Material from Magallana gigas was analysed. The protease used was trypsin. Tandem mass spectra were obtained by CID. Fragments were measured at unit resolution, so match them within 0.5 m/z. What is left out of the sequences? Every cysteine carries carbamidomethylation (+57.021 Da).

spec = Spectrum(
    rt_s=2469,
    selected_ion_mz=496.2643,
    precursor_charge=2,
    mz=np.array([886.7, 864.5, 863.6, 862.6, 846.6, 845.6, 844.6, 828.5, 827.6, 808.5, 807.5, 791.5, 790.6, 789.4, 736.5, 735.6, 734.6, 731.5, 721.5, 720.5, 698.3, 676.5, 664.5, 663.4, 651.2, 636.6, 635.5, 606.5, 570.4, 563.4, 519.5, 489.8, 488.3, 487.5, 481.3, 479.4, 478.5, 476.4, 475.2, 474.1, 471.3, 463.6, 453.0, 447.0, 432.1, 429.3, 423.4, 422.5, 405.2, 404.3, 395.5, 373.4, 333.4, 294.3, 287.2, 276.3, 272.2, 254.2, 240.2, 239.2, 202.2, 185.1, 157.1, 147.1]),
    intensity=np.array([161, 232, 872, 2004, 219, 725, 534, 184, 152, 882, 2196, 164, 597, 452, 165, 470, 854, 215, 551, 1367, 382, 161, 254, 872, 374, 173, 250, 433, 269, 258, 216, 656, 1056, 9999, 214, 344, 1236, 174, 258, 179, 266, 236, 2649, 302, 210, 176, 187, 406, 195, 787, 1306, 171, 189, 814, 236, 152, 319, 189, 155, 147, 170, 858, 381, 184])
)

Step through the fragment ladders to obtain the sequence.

For precursor m/z 496.2643 and charge 2+: neutral mass 990.514 Da.

With water plus a proton (19.018) as the starting point, the y ladder from the C-terminus reads:
y2 294.3: +275.3 = a gap that fits C(+57.02) + D, or F + K/Q, or K/Q + M(+15.99) (order open)
y? 606.5: +312.2 = possibly R + R
y? 663.4: +56.9 = G
y? 720.5: +57.1 = G
y? 807.5: +87.0 = S
Delta mass, final y ion to intact peptide (MH+): 184.0 = a gap that fits A + L/I, or P + S (order open)

b series (read from the N-terminus; start 1.007, a proton):
b2 185.1: +184.1 = a gap that fits A + L/I, or P + S (order open)
b3 272.2: +87.1 = S
b? 570.4: +298.2 = a gap of unknown composition
b? 698.3: +127.9 = K/Q
b? 845.6: +147.3 = F
Last b -> MH+ - H2O (whole peptide): 127.9 = K/Q

Between the cleavages of b 570.4 and y 606.5, by the precursor mass: 184.4 = a gap that fits A + L/I, or P + S (order open)

The steps fix (184.1 Da)SGG(184.4 Da)(K/Q)F(K/Q), where a mass stands for residues that they leave open.

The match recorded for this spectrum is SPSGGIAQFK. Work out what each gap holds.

184.1 Da is SP, whose residues add up to 184.085.
184.4 Da is IA, whose residues add up to 184.121.
Whole peptide: calculated 990.513 Da, measured 990.514.

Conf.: secure, 99%
Fragment assignments:
157.1	a2
185.1	b2
272.2	b3
294.3	y2
395.5	y8-H2O++
453.0	y9++
481.3	b6-H2O
487.5	precursor-H2O++
570.4	b7
606.5	y5
663.4	y6
664.5	y6 13C
698.3	b8
720.5	y7
721.5	y7 13C
789.4	y8-H2O
790.6	y8-NH3
791.5	y8-NH3 13C
807.5	y8
808.5	y8 13C
845.6	b9
846.6	b9 13C